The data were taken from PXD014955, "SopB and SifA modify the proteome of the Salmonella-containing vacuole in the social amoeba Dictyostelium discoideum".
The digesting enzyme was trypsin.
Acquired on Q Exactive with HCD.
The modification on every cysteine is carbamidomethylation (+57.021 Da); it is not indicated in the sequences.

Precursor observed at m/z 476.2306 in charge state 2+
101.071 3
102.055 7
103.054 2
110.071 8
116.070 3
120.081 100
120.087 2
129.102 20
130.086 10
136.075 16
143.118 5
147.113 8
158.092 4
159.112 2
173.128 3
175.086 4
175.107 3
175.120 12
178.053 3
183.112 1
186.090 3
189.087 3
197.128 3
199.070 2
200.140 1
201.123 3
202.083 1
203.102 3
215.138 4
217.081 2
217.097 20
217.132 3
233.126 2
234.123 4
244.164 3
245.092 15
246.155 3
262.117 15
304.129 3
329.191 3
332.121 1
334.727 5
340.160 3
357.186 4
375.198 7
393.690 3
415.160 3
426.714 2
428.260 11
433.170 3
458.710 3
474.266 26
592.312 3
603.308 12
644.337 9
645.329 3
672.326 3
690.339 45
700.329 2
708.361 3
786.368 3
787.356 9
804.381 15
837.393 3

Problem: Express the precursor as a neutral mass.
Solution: The neutral mass is 950.447 Da, from (m/z − 1.00728) × 2.

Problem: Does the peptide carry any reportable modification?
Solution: Yes. On the peptide: formylation on T6.

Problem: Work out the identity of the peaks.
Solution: immonium F = 120.081, y(6) = 690.339, y(4) = 474.266, b(2) = 262.117, b(2)-NH3 = 245.092, y(7) = 804.381, y(5) = 603.308, y(1) = 175.120, y(7)-NH3 = 787.356, immonium E = 102.055, y(3) = 375.198, y(3)-H2O = 357.186, y(1)-NH3 = 158.092, a(2) = 234.123, y(7)-H2O = 786.368, y(2) = 246.155, internal SE-CO = 189.087, y(6)-H2O = 672.326, y(7)-H2O(2+) = 393.690, internal SE = 217.081, internal SE-H2O = 199.070, internal NS = 202.083, b(3)-NH3 = 332.121

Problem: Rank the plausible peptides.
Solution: {"FNSEVT(fo)AR": 0.90}

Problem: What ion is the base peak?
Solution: m/z 120.081 is labelled immonium F, which refers to the immonium ion of phenylalanine.